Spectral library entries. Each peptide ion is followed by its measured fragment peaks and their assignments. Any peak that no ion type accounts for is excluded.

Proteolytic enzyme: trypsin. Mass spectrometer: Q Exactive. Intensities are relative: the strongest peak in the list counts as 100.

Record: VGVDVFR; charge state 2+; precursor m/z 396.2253
120.081 53 imm F
129.103 19 a2
157.097 19 b2
158.092 7 y1-NH3
175.119 27 y1
187.108 5 VD-CO internal
215.103 5 VD internal
219.149 62 VF-CO internal
247.144 11 VF internal
272.125 9 GVD internal
305.161 16 y2-NH3
322.188 10 y2
343.199 3 a4
371.193 4 b4
404.230 3 y3-NH3
421.256 43 y3
519.256 3 y4-NH3
536.283 51 y4
635.352 22 y5
675.348 3 y6-NH3
692.373 100 y6
Est. probability: 0.99

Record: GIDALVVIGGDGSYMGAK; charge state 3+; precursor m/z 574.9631
104.053 12 imm M
129.103 36 y1-H2O
130.087 15 y1-NH3
136.076 48 imm Y
143.118 100 a2
147.113 27 y1
157.134 14 AL-CO internal
171.113 35 b2
185.129 18 AL internal
185.165 29 LV-CO internal
187.071 15 DA internal
213.160 21 LV internal
275.172 30 y3
284.196 13 ALV internal
286.140 19 b3
300.156 50 IDA internal
357.178 26 b4
406.213 30 y4
470.259 18 b5
569.333 14 b6
713.326 34 y7
885.372 22 y9
942.399 82 y10
1055.474 18 y11
Est. probability: 0.99

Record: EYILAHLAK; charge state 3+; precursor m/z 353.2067
102.055 15 a1
110.072 27 imm H
129.102 25 y1-H2O
130.087 17 y1-NH3
136.076 100 imm Y
147.113 21 y1
157.134 17 LA-CO internal
185.128 7 LA internal
209.103 34 AH internal
218.151 11 y2
223.156 12 HL-CO internal
234.650 28 y4^2
251.150 23 HL internal
265.119 14 a2
270.169 21 y5^2
322.187 63 LAH internal
326.711 24 y6^2
331.234 26 y3
393.223 11 AHLA internal
435.271 14 ILAH internal
468.294 24 y4
539.331 51 y5
652.415 22 y6
Est. probability: 0.99

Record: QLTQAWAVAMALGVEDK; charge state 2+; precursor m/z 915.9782
101.071 27 a1
129.102 17 y1-H2O
147.113 15 y1
159.092 14 imm W
212.103 26 TQ-H2O internal
214.155 94 a2
224.140 23 b2-H2O
225.123 21 b2-NH3
230.113 56 TQ internal
242.150 60 b2
262.139 34 y2
301.150 30 TQA internal
325.187 53 b3-H2O
326.170 35 b3-NH3
343.198 42 b3
373.172 33 y3-H2O
391.183 38 y3
453.246 27 b4-H2O
454.231 45 b4-NH3
490.251 21 y4
524.286 26 b5-H2O
525.268 78 b5-NH3
542.292 20 b5
547.272 91 y5
660.357 62 y6
711.352 21 b6-NH3
731.394 59 y7
782.390 20 b7-NH3
862.434 41 y8
906.971 24 parent-H2O^2
933.472 100 y9
1032.540 72 y10
1103.578 95 y11
1289.659 74 y12
1360.695 39 y13
1589.808 18 y15
Est. probability: 0.99

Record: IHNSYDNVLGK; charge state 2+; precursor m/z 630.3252
110.072 85 imm H
129.103 47 y1-H2O
130.087 18 y1-NH3
136.076 25 imm Y
147.113 33 y1
186.124 16 y2-H2O
204.135 64 y2
223.156 30 a2
251.151 100 b2
252.110 17 HN internal
317.219 35 y3
365.192 17 b3
530.331 12 y5
565.270 11 y10-NH3^2
573.782 50 y10^2
621.807 14 parent-NH3^2
844.357 22 b7
895.454 19 y8
943.427 24 b8
1009.497 51 y9
Est. probability: 0.99